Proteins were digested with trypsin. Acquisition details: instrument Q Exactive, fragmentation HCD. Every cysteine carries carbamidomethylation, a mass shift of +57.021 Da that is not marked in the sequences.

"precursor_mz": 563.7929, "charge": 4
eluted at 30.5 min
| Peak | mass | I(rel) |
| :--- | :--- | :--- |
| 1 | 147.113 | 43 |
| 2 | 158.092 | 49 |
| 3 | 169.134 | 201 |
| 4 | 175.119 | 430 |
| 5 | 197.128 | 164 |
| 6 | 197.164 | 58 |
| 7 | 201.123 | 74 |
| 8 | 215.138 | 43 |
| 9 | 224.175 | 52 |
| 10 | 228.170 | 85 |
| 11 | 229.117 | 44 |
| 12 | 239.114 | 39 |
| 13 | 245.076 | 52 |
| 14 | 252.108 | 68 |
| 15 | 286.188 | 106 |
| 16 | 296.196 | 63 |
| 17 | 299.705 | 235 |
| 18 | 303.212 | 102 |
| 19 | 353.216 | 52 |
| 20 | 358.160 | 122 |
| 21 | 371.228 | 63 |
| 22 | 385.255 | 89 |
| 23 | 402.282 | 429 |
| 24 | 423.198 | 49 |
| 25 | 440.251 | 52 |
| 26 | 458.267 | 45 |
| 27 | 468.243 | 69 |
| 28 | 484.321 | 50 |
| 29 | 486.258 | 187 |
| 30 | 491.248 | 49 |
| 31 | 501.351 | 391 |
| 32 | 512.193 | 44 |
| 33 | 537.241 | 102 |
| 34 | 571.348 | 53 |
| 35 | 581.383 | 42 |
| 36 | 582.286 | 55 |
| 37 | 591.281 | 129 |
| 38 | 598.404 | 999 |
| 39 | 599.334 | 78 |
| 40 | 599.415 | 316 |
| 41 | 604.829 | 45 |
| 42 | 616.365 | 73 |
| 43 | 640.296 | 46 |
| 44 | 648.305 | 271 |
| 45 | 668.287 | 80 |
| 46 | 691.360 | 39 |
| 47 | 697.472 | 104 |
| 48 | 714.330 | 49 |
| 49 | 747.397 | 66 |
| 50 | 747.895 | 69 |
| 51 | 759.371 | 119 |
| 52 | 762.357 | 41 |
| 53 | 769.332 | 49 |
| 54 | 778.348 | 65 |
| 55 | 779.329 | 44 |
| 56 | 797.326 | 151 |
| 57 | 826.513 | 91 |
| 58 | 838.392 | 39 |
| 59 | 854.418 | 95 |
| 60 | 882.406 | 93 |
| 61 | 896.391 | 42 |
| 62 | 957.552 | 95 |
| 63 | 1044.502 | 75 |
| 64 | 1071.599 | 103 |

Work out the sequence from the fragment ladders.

The neutral mass of the precursor (m/z 563.7929, 4+) is 2251.142 Da.

y series, read from the C-terminus, starting from water plus a proton (19.018):
y1 175.119: +156.101 = R
y2 303.212: +128.093 = K
y3 402.282: +99.070 = V
y4 501.351: +99.069 = V
y5 598.404: +97.053 = P
y6 697.472: +99.068 = V
y7 826.513: +129.041 = E
y8 957.552: +131.039 = M
y9 1071.599: +114.047 = N
The gap from the last y ion to the whole peptide (MH+) is 1180.55, which corresponds to a stretch that the mass alone does not identify

Reading the b ions from the N-terminus, with a proton (1.007) as the start:
b ion 371.228: +370.221 = a stretch that the mass alone does not identify
b ion 486.258: +115.030 = D
b ion 599.334: +113.076 = L/I
b ion 759.371: +160.037 = C(+57.02)
b ion 1044.502: +285.131 = a mass that would fit E + R, or V + W

Given the precursor mass, the b ion at 1044.502 and the y ion at 1071.599 break bonds that are 137.06 apart: H

From these steps alone: <370.221>DLC<285.131>HNMEVPVVKR. Any L could be I.

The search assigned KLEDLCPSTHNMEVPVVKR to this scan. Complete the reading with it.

The gap of 370.221 is KLE, calculated 370.222.
The gap of 285.131 is PST, calculated 285.132.
Its calculated mass is 2251.145 Da, and the precursor gives 2251.142.

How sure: 99%
Labelled peaks:
y1: 175.119
y2: 303.212
y3: 402.282
y4: 501.351
y5: 598.404
y5(2+): 299.705
y6: 697.472
y7: 826.513
y8: 957.552
y9: 1071.599
y10(2+): 604.829
y13(2+): 747.397
b3: 371.228
b4: 486.258
b5: 599.334
b6: 759.371
b9: 1044.502
b10(2+): 591.281
b11(2+): 648.305
b13(2+): 778.348
y1-NH3: 158.092
y2-NH3: 286.188
y3-NH3: 385.255
y4-NH3: 484.321
b2-H2O: 224.175
b3-H2O: 353.216
b4-H2O: 468.243
a5: 571.348
int VP-CO: 169.134
int VP: 197.128
int DL-CO: 201.123
int VK: 228.170
int DL: 229.117
int TH: 239.114
int ED: 245.076
int HN: 252.108
int VPV: 296.196
int LED: 358.160
int PSTH: 423.198
int HNME: 512.193
int PSTHN: 537.241
y13(2+) 13C: 747.895